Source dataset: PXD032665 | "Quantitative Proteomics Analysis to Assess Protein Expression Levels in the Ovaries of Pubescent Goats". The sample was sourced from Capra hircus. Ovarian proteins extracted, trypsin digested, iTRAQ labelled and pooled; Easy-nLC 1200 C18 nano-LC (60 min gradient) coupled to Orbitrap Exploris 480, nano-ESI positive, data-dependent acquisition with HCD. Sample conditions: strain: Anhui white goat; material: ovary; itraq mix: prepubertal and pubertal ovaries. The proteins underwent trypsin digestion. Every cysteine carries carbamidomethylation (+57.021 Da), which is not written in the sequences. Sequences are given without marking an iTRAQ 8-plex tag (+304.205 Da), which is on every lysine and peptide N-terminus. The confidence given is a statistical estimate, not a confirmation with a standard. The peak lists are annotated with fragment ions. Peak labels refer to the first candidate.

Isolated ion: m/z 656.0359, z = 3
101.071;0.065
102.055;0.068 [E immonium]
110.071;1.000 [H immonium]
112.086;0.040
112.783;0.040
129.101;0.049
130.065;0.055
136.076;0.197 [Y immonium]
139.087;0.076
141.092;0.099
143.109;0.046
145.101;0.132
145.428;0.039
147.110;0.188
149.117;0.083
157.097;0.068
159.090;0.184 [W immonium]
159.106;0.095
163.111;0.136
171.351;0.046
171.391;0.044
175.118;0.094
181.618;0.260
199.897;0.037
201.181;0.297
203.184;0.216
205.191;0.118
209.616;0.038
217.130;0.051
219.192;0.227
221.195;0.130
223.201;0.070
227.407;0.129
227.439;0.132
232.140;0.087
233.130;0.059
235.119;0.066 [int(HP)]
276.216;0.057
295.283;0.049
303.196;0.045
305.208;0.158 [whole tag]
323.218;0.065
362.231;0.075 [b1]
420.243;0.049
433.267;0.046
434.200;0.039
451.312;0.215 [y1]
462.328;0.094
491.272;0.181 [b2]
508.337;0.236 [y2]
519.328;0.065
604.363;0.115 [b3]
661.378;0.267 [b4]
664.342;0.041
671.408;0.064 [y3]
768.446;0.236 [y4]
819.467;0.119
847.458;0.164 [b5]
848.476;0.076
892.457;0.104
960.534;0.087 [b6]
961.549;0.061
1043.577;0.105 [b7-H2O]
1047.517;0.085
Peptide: GELGWLTHPYGK
Certainty: 99%
PTMs: only the fixed ones
Elemental formula: C78[13C]14H140N22[15N]2O23
Intensity explained: 45%
Bond coverage: 10 of 11
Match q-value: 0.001